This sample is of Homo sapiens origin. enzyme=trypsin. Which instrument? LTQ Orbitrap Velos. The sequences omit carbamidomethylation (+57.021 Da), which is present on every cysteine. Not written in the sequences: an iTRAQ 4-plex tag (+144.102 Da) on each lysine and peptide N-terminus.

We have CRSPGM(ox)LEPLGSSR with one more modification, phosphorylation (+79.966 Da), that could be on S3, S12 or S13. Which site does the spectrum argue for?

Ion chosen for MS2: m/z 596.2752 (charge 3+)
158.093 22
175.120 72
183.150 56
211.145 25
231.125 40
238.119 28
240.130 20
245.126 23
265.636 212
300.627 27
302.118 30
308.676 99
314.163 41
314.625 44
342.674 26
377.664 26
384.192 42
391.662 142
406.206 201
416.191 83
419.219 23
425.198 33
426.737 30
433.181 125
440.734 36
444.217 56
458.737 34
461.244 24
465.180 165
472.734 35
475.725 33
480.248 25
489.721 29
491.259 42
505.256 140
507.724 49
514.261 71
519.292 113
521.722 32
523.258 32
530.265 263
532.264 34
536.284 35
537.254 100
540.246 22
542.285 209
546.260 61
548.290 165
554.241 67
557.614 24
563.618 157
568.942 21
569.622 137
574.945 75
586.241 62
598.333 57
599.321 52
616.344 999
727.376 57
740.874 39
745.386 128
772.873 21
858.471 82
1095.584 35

The site is S3, and the peptide is written CRS(ph)PGM(ox)LEPLGSSR. Supporting ion data: y4 at 406.206, b6++ at 465.180 and y6 at 616.344. Fit: S3, not S12. The fragment evidence, y4 at 406.206, b6++ at 465.180 and y6 at 616.344, agrees with S3 but not with S13.

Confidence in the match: 99%
What each peak is: 175.120 (y1); 406.206 (y4); 519.292 (y5); 616.344 (y6); 308.676 (y6++); 745.386 (y7); 858.471 (y8); 461.244 (b2); 231.125 (b2++); 314.625 (b3++); 391.662 (b5++); 465.180 (b6++); 521.722 (b7++); 586.241 (b8++); 158.093 (y1-NH3); 245.126 (y2-NH3); 598.333 (y6-H2O); 599.321 (y6-NH3); 727.376 (y7-H2O); 523.258 (y10-NH3++); 1095.584 (y11-CH4SO); 444.217 (b2-NH3); 530.265 (b3-H3PO4); 265.636 (b3-H3PO4++); 314.163 (b4-H3PO4++); 342.674 (b5-H3PO4++); 416.191 (b6-H3PO4++); 472.734 (b7-H3PO4++); 537.254 (b8-H3PO4++); 563.618 (precursor-H3PO4+++); 574.945 (precursor-CH4SO+++); 183.150 (int. PL-CO); 211.145 (int. PL); 302.118 (int. PGM(ox))